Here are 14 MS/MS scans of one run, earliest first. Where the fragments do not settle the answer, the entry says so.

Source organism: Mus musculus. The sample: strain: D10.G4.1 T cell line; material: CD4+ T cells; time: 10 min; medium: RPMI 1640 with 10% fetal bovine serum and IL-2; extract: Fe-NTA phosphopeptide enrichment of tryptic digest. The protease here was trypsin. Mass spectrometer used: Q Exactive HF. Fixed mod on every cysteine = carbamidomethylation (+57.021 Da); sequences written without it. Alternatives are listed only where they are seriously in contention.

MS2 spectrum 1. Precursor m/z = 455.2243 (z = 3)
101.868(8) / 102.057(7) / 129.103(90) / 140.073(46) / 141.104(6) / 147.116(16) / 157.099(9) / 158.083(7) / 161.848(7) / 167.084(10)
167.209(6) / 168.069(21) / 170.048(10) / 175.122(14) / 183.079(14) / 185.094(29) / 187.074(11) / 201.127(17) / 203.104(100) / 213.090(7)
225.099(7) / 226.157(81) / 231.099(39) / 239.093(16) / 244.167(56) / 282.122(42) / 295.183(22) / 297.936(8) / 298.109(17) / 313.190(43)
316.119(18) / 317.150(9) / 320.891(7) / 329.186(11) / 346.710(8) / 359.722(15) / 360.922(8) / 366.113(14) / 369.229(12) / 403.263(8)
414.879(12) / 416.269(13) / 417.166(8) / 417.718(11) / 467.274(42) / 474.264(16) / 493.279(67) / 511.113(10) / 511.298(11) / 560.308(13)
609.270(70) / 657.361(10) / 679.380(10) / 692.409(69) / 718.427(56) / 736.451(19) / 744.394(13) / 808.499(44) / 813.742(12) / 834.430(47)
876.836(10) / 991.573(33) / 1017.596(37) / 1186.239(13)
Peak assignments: 102.057: imm(E), 129.103: y1-H2O, 147.116: y1, 157.099: y3-H3PO4^2, 203.104: a2, 213.090: b2-H2O, 226.157: y2-H2O, 231.099: b2, 244.167: y2, 313.190: y3-H3PO4, 316.119: int. EAD, 366.113: int. PTS[Phospho], 417.166: b4, 417.718: y7^2, 511.298: y5-H3PO4, 609.270: y5, 736.451: y7-H3PO4, 834.430: y7
What it could be:
#1 TEADLPKPTS[Phospho]PK (almost certain)
Calculated mass: 1362.6432 Da | Bonds covered: 6 of 11

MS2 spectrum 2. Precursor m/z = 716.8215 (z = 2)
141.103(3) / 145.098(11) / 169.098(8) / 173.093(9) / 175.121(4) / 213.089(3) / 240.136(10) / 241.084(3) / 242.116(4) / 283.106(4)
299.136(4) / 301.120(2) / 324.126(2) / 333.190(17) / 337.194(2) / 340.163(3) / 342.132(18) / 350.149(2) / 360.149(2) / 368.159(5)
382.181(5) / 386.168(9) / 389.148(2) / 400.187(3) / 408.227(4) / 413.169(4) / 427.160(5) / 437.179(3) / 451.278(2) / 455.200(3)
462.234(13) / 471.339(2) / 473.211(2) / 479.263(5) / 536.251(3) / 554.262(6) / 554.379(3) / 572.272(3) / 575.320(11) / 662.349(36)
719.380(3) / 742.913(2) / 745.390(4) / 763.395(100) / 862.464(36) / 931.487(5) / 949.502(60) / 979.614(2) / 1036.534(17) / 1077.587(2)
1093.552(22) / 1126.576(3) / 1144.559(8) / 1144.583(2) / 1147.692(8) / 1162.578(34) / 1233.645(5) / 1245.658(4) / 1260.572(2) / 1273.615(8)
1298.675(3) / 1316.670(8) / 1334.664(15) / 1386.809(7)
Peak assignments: 145.098: a2, 173.093: b2, 175.121: y1, 242.116: b3-H3PO4, 299.136: b4-H3PO4, 333.190: y3, 386.168: b5-H3PO4, 462.234: y4, 572.272: b7-H3PO4, 575.320: y5, 662.349: y6, 745.390: y7-H2O, 763.395: y7, 862.464: y8, 931.487: y9-H2O, 949.502: y9, 1036.534: y10, 1093.552: y11, 1162.578: y12-H3PO4
What it could be:
#1 TAS[Phospho]GSSVTSLEGTR (almost certain)
Calculated mass: 1431.6243 Da | Bonds covered: 11 of 13

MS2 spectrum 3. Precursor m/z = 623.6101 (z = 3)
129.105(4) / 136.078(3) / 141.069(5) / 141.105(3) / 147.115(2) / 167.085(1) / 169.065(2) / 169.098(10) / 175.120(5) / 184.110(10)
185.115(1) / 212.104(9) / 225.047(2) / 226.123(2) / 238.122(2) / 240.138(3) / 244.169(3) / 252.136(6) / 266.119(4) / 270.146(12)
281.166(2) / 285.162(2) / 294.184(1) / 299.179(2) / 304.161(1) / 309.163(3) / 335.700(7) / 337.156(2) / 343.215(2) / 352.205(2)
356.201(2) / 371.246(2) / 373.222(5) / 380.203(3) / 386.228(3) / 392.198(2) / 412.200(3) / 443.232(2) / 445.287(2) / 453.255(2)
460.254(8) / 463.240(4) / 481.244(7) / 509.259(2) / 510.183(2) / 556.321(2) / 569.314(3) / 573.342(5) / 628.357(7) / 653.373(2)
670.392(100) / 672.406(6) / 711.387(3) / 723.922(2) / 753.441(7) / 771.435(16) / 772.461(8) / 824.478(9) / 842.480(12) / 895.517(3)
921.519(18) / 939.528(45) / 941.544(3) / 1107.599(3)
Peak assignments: 129.105: y1-H2O, 136.078: imm(Y), 147.115: y1, 386.228: y6^2, 753.441: y6-H2O, 771.435: y6, 824.478: y7-H2O, 842.480: y7, 921.519: y8-H2O, 939.528: y8
What it could be:
#1 KS[Phospho]Y[Phospho]PM[Oxidation]FPAPEERIK (highly likely)
Calculated mass: 1867.7981 Da | Bonds covered: 4 of 13 | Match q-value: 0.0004

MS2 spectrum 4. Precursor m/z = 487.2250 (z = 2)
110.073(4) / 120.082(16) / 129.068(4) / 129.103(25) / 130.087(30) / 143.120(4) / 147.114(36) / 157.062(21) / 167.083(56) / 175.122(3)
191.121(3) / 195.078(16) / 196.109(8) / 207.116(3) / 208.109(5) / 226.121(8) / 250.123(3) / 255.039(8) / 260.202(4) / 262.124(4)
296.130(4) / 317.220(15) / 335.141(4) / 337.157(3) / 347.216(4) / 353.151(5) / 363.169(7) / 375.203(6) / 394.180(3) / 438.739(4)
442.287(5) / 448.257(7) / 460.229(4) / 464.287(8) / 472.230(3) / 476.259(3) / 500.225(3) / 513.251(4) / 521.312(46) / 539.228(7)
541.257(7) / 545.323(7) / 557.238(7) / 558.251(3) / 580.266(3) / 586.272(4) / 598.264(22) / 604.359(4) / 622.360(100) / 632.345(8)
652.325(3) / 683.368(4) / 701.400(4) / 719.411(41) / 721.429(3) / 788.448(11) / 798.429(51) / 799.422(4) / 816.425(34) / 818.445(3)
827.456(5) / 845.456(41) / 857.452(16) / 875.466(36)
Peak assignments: 120.082: imm(F), 129.103: y1-H2O, 130.087: y1-NH3, 147.114: y1, 157.062: b2-H3PO4, 255.039: b2, 260.202: y2, 317.220: y3, 363.169: int. TGFG, 375.203: int. GFGI, 464.287: y4, 521.312: y5, 622.360: y6, 701.400: y7-H2O, 719.411: y7
What it could be:
#1 SS[Phospho]PTGFGIK (more likely than not)
#2 S[Phospho]SPTGFGIK (less likely)
The fragments leave the site open.

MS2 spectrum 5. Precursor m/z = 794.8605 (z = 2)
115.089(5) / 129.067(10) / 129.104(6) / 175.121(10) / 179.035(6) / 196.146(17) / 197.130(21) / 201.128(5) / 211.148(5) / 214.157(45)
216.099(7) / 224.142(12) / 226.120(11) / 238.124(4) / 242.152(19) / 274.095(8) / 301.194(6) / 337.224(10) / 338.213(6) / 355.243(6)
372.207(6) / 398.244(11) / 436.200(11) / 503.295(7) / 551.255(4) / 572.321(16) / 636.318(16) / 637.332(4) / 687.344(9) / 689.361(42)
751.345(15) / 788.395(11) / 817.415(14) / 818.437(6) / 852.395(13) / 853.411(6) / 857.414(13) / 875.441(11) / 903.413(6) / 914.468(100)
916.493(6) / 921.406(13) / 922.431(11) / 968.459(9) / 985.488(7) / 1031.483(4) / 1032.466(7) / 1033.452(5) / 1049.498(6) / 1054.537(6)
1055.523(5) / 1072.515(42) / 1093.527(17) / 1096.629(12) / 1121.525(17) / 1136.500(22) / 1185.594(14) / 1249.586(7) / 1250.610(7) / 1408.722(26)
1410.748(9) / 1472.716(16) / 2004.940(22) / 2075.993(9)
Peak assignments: 175.121: y1, 214.157: a2, 224.142: b2-H2O, 242.152: b2, 337.224: b3-H2O, 338.213: b3-NH3, 436.200: y3, 572.321: y5-CH4SO, 636.318: y5, 687.344: y6-CH4SO, 751.345: y6, 788.395: y7-CH4SO, 852.395: y7, 1136.500: b10-NH3, 1249.586: y11-H3PO4
What it could be:
#1 QILSQS[Phospho]TDSLNM[Oxidation]R (highly likely)
#2 QILS[Phospho]QSTDSLNM[Oxidation]R (less likely)
The fragments leave the site open.
Calculated mass: 1587.6964 Da | Bonds covered: 6 of 12 | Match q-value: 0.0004

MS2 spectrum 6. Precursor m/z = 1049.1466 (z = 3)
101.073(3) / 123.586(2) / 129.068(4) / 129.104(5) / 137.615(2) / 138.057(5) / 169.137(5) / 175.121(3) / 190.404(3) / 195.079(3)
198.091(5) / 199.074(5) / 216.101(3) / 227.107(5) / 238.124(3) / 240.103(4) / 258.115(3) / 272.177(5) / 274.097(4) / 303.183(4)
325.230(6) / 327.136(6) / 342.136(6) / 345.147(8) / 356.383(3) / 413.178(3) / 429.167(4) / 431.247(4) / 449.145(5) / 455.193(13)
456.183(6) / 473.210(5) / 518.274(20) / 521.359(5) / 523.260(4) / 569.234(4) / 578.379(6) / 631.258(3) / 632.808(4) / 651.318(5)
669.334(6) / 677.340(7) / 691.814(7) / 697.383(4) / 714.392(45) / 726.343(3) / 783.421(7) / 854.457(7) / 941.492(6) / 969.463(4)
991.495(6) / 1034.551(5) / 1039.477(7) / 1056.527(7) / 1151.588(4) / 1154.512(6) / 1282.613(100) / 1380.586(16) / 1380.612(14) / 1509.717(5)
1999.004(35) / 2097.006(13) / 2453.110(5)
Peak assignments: 101.073: a1, 175.121: y1, 198.091: b2-H2O, 199.074: b2-NH3, 216.101: b2, 227.107: int. PE, 303.183: y2, 327.136: b3-H2O, 342.136: int. PED, 345.147: b3, 429.167: int. PEDS, 431.247: y3, 455.193: b4-H2O, 456.183: b4-NH3, 473.210: b4, 518.274: y4, 569.234: y10-NH3^2, 651.318: b6-H2O, 669.334: b6, 677.340: y13-H3PO4^2, 697.383: y6-NH3, 714.392: y6, 783.421: y7-H3PO4, 854.457: y8-H3PO4, 941.492: y9-H3PO4, 1039.477: y9, 1056.527: y10-H3PO4, 1154.512: y10, 1282.613: y12-H3PO4, 1380.586: y12
What it could be:
#1 QSEQPVKPVGPVM[Oxidation]DDAAPEDSAS[Phospho]PVSQQR (highly likely)
Calculated mass: 3144.4071 Da | Bonds covered: 12 of 28

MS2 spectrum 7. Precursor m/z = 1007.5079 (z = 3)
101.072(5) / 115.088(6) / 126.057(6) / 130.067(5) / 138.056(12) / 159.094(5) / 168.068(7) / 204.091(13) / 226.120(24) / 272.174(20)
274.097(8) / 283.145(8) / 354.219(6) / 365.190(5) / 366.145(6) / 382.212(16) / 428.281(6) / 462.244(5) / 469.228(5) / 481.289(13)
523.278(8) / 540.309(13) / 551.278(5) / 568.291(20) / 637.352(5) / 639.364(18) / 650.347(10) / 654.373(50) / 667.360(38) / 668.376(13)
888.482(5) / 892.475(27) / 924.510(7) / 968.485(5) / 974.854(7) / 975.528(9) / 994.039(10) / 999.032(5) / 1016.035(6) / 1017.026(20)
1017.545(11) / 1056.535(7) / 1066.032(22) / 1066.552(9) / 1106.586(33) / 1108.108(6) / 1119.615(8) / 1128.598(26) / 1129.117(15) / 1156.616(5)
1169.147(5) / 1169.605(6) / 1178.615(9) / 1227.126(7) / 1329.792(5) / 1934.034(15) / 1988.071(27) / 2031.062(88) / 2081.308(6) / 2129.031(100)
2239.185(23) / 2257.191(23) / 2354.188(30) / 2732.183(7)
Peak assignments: 101.072: imm(Q), 159.094: imm(W), 226.120: int. PQ, 272.174: y2, 283.145: int. PQG, 382.212: int. PQGV, 428.281: y3, 469.228: b4, 568.291: b5, 637.352: y5-NH3, 639.364: a6, 654.373: y5, 667.360: b6, 892.475: b8, 974.854: precursor-H3PO4^3, 1016.035: y19-H3PO4^2, 1128.598: y21-H3PO4^2, 1227.126: y22^2, 1934.034: y18-H3PO4, 2031.062: y19-H3PO4, 2129.031: y19, 2354.188: y21
What it could be:
#1 WPQGVVPQPPPSTPATTEITTT[Phospho]PERPR (about even)
#2 WPQGVVPQPPPST[Phospho]PATTEITTTPERPR (less likely)
#3 WPQGVVPQPPPSTPATTEIT[Phospho]TTPERPR (less likely)
#4 WPQGVVPQPPPS[Phospho]TPATTEITTTPERPR (less likely)
The fragments leave the site open.

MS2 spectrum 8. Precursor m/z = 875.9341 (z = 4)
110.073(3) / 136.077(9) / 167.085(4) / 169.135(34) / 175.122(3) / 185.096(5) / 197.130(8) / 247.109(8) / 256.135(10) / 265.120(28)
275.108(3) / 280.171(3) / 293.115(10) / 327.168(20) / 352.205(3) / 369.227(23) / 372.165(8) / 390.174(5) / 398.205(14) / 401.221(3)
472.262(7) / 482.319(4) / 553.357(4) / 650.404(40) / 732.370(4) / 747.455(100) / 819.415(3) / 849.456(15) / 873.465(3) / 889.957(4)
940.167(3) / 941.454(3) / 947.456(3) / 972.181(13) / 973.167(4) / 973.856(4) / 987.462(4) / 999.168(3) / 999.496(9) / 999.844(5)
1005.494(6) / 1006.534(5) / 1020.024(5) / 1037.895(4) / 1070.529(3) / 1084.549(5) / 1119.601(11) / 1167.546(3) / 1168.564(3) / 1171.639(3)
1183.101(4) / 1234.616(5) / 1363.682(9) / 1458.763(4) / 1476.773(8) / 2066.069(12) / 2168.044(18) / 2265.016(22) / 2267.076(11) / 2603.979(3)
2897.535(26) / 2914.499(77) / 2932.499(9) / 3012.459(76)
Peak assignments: 110.073: imm(H), 136.077: imm(Y), 169.135: int. PV-CO, 175.122: y1, 197.130: int. PV, 265.120: a2, 275.108: b2-H2O, 293.115: b2, 352.205: y3-NH3, 369.227: y3, 390.174: b3, 482.319: y4, 553.357: y5, 650.404: y6, 747.455: y7, 1119.601: y10, 1234.616: y11, 2066.069: y18, 2267.076: b19, 2914.499: y26-H3PO4, 3012.459: y26
What it could be:
#1 EYPVPSLPTRQS[Phospho]PLQNHLEDNEEPPALPPR (about even)
#2 EYPVPS[Phospho]LPTRQSPLQNHLEDNEEPPALPPR (less likely)
The fragments leave the site open.

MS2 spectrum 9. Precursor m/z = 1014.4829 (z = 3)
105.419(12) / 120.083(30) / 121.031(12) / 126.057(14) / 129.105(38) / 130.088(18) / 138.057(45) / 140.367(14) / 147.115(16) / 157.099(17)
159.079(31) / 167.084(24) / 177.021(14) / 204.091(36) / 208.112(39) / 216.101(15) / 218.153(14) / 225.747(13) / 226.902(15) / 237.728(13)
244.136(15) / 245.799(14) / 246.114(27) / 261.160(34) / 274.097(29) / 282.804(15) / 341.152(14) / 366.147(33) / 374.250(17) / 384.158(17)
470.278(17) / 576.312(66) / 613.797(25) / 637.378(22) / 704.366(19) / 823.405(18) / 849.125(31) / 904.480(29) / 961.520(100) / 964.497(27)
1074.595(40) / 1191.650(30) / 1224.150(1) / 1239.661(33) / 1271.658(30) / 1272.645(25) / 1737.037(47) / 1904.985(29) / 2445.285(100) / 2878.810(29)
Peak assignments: 129.105: y1-H2O, 130.088: y1-NH3, 147.115: y1, 159.079: b2, 244.136: y2-NH3, 246.114: b3, 261.160: y2, 374.250: y3, 576.312: y5, 704.366: y6, 823.405: b10-H3PO4, 904.480: y8, 961.520: y9, 1074.595: y10, 1239.661: y25-CH4SO^2, 1271.658: y25^2, 2445.285: y24
What it could be:
#1 TGSSS[Phospho]PPGGLSKPGSQLDSM[Oxidation]LGSLQSDLNK (more likely than not)
#2 TGSS[Phospho]SPPGGLSKPGSQLDSM[Oxidation]LGSLQSDLNK (less likely)
#3 TGS[Phospho]SSPPGGLSKPGSQLDSM[Oxidation]LGSLQSDLNK (less likely)
The fragments leave the site open.

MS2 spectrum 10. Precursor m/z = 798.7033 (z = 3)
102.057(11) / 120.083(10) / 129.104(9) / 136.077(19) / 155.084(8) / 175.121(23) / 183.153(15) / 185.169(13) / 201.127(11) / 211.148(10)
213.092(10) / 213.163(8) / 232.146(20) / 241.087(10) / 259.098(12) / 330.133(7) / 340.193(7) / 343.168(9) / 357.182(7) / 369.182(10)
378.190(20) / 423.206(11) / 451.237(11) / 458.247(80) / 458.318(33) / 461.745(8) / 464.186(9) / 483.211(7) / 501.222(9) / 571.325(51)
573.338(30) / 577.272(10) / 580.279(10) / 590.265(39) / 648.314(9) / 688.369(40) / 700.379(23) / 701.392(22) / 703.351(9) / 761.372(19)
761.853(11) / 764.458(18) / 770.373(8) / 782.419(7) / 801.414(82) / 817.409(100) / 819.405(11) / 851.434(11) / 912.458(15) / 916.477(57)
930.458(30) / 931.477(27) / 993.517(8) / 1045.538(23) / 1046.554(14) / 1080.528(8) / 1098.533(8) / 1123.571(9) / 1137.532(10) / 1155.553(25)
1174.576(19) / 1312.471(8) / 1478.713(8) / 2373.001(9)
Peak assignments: 102.057: imm(E), 175.121: y1, 185.169: a2, 213.163: b2, 330.133: int. AEE, 369.182: int. EPAA, 458.318: y4, 573.338: y5, 688.369: y6, 782.419: b8, 817.409: y7, 851.434: b9-H3PO4, 916.477: y8, 993.517: b11-H3PO4, 1045.538: y9, 1174.576: y10
What it could be:
#1 VLSNEPAAS[Phospho]AAEEEVEDDALVR (more likely than not)
#2 VLS[Phospho]NEPAASAAEEEVEDDALVR (less likely)
The fragments leave the site open.

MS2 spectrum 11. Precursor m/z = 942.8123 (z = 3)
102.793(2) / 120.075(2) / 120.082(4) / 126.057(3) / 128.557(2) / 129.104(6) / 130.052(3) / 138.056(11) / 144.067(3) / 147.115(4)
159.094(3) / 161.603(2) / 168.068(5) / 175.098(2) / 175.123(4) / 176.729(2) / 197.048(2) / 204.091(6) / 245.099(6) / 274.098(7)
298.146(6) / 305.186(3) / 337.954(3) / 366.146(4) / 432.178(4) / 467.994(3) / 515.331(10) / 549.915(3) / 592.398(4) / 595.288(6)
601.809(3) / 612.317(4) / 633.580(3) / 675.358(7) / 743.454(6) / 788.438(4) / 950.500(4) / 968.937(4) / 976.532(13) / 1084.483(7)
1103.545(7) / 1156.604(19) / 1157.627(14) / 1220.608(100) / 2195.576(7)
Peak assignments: 129.104: y1-H2O, 147.115: y1, 245.099: int. PM[Oxidation], 305.186: y3, 432.178: int. STEN, 515.331: y5, 592.398: b6-H3PO4, 601.809: y11-H2O^2, 675.358: y6, 788.438: y7, 976.532: y9, 1103.545: b10-H2O, 1220.608: y11
What it could be:
#1 IKS[Phospho]PAISTENISSVVPM[Oxidation]STLCPLGTK (less likely)
#2 IKSPAISTENISS[Phospho]VVPM[Oxidation]STLCPLGTK (less likely)
#3 IKSPAISTENIS[Phospho]SVVPM[Oxidation]STLCPLGTK (less likely)
The fragments leave the site open.

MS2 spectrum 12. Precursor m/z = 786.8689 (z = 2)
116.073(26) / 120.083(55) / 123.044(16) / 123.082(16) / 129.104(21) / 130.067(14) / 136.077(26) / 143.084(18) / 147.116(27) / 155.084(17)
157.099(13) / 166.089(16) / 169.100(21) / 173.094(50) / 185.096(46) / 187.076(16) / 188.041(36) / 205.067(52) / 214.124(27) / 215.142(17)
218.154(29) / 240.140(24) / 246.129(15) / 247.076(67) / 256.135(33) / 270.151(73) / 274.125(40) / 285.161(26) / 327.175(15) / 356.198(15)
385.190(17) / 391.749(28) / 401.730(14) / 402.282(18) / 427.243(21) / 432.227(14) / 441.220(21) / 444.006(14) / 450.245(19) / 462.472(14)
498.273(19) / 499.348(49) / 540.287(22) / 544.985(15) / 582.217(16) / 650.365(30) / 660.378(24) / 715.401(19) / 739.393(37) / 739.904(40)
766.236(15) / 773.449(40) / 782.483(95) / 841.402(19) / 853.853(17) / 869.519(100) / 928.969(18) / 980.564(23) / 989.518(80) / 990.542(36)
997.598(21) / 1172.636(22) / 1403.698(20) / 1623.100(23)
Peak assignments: 129.104: y1-H2O, 147.116: y1, 205.067: b2, 218.154: y2, 402.282: y4, 773.449: y7, 989.518: y9
What it could be:
#1 GM[Oxidation]VS[Phospho]LSEIEEALAK (highly likely)
Calculated mass: 1571.7154 Da | Bonds covered: 6 of 13 | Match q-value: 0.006

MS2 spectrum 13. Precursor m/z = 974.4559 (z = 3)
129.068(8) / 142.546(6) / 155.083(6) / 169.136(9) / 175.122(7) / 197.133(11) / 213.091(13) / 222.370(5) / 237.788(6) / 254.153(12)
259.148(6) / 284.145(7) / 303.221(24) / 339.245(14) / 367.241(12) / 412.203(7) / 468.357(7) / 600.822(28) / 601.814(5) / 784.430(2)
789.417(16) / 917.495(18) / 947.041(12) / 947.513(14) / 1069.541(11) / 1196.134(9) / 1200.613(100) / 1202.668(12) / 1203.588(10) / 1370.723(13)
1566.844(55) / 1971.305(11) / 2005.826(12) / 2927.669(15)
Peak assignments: 129.068: b2, 175.122: y1, 254.153: int. PVG, 303.221: y2, 367.241: int. IPVG, 412.203: int. PWQ, 789.417: y6, 1200.613: y9, 1370.723: y11, 1566.844: y13
What it could be:
#1 GAAS[Phospho]ESCSSLPDIPVGLPWQLEEDKR (less likely)
#2 GAASES[Phospho]CSSLPDIPVGLPWQLEEDKR (less likely)
#3 GAASESCSS[Phospho]LPDIPVGLPWQLEEDKR (less likely)
#4 GAASESCS[Phospho]SLPDIPVGLPWQLEEDKR (less likely)
The fragments leave the site open.

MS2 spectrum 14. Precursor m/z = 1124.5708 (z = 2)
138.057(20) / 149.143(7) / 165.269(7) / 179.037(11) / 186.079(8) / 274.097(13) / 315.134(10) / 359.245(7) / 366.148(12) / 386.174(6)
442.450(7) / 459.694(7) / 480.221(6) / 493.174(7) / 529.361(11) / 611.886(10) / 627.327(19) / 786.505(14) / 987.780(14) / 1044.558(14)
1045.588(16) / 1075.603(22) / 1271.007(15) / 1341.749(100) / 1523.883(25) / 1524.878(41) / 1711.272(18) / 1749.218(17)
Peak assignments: 359.245: y3, 1044.558: y10, 1341.749: y13
What it could be:
#1 LGAGEQALS[Phospho]PSLEESGLGLLAR (about even)